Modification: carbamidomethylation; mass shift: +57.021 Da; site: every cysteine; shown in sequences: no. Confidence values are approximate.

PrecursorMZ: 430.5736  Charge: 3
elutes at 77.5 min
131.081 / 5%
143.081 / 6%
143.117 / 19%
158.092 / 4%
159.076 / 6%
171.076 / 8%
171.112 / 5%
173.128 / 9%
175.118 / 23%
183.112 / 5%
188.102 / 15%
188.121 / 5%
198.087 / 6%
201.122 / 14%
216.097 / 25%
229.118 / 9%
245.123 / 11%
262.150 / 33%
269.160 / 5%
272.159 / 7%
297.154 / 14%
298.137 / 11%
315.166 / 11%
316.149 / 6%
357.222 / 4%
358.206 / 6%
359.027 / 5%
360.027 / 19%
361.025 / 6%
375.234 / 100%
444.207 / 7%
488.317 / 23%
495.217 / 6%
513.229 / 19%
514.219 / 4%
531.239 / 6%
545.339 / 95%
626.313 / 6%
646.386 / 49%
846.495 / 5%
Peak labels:
131.081  internal TG-CO
143.117  internal GI-CO
158.092  y1-NH3
159.076  internal TG
171.112  internal GI
173.128  internal TV-CO
175.118  y1
183.112  internal TV-H2O
188.102  a2
188.121  y3++
198.087  b2-H2O
201.122  internal TV
216.097  b2
229.118  internal VE
245.123  y2-NH3
262.150  y2
272.159  internal ITG
297.154  b3-H2O
298.137  b3-NH3
315.166  b3
316.149  internal VES
357.222  y3-H2O
358.206  y3-NH3
375.234  y3
444.207  b4
488.317  y4
513.229  b5-H2O
531.239  b5
545.339  y5
626.313  b6-H2O
646.386  y6
846.495  y8
First choice: NTVESITGIISR (confidence 99%)
Precursor error: +0.2 ppm | Cleavages seen: 10 of 11 | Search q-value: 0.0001 | Observed mass: 1288.699 Da | Stretches of unproven order: N1-T2

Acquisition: Derived from Marchantia polymorpha. Sample details: run type: fraction series; material: thallus with rhizoids; pooled conditions: Tak-1, Tak-2, Mpfer-1, Mpmri-1; extract: strong cation exchange fractionation; fraction: SCX fraction 6. For digestion, trypsin was used. Instrument: Q Exactive Plus; fragmentation: HCD.